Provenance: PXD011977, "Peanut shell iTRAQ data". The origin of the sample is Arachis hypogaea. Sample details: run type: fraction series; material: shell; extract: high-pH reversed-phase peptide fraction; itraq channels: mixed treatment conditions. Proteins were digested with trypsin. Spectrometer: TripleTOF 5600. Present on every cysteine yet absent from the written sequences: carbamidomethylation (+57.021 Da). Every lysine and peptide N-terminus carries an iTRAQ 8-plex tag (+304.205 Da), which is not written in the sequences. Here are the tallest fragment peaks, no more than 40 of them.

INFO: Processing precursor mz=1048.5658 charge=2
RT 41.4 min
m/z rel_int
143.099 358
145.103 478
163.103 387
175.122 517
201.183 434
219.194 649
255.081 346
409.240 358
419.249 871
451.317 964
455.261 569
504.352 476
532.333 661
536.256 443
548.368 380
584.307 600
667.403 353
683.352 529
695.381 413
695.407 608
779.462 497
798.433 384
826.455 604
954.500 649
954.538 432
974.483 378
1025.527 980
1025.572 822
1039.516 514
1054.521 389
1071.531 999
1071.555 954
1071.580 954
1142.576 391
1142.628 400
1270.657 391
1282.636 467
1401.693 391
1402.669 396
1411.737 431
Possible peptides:
#1 NLYMQAPPVLEEMTR: 99%
PTMs: only the fixed ones | Molecular formula: C85[13C]7H150N23[15N]O27S2 | Theoretical neutral mass: 2095.0749 Da | Error: +20.1 ppm | Share of listed intensity explained: 42% | Bonds covered: 9 of 14 | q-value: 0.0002 | Order taken from the database: P8-E11, E12-T14
Assigned peaks:
1025.527 → b6
1071.555 → y9
419.249 → b1
532.333 → b2
954.500 → b5
695.407 → b3
826.455 → b4
175.122 → y1
504.352 → a2
536.256 → y4
1270.657 → y11
1142.576 → y10
1401.693 → y12
1054.521 → y9-NH3
974.483 → y8
667.403 → a3